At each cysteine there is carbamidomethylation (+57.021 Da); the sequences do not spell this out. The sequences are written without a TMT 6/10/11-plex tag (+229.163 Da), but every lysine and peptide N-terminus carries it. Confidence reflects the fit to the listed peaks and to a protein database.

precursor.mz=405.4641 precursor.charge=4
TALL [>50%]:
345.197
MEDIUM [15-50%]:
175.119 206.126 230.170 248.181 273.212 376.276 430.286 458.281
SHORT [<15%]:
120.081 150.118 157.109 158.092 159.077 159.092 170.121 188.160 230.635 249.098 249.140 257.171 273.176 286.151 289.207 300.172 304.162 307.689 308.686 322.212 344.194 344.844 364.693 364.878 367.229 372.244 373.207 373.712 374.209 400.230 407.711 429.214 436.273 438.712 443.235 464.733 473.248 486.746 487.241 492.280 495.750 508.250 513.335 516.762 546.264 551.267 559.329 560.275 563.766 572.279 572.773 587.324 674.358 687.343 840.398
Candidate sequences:
* DLESAEERRER (99%)
Modifications: only the fixed ones
Precursor error: -0.0 ppm
Share of listed intensity explained: 64%
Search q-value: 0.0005
Protein match: 26S proteasome non-ATPase regulatory subunit 3 (PSMD3, O43242)
Residues: 504-514
Organism: Homo sapiens
Measured neutral mass: 1617.827 Da
Identified fragments: 175.119 [y1+] | 304.162 [y2+] | 230.635 [y3++] | 308.686 [y4++] | 206.126 [y4+++] | 373.207 [y5++] | 249.140 [y5+++] | 473.248 [y7++] | 516.762 [y8++] | 344.844 [y8+++] | 345.197 [b1+] | 458.281 [b2+] | 587.324 [b3+] | 674.358 [b4+] | 157.109 [y1-H2O+] | 158.092 [y1-NH3+] | 286.151 [y2-H2O+] | 443.235 [y3-NH3+] | 300.172 [y4-NH3++] | 364.693 [y5-NH3++] | 429.214 [y6-NH3++] | 464.733 [y7-NH3++] | 508.250 [y8-NH3++] | 572.279 [y9-H2O++] | 572.773 [y9-NH3++] | 430.286 [a2+] | 559.329 [a3+] | 159.077 [internal SA] | 230.170 [cleaved tag]

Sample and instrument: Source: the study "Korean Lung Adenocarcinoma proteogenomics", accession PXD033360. Sample organism: Homo sapiens. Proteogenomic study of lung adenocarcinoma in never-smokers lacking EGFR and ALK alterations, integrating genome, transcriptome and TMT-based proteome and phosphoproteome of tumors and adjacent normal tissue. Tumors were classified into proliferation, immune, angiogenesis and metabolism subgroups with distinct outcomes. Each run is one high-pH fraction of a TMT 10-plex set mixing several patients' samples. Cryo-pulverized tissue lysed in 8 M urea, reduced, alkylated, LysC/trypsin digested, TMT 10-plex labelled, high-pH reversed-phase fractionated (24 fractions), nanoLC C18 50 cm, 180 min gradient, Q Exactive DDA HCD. Experimental condition: material: lung tissue; clinical group: never-smoker lung adenocarcinoma without EGFR or ALK alteration; extract: tryptic peptides, high-pH reversed-phase fraction, global proteome; fraction: 23. The protease used was trypsin. Acquired on Q Exactive with HCD.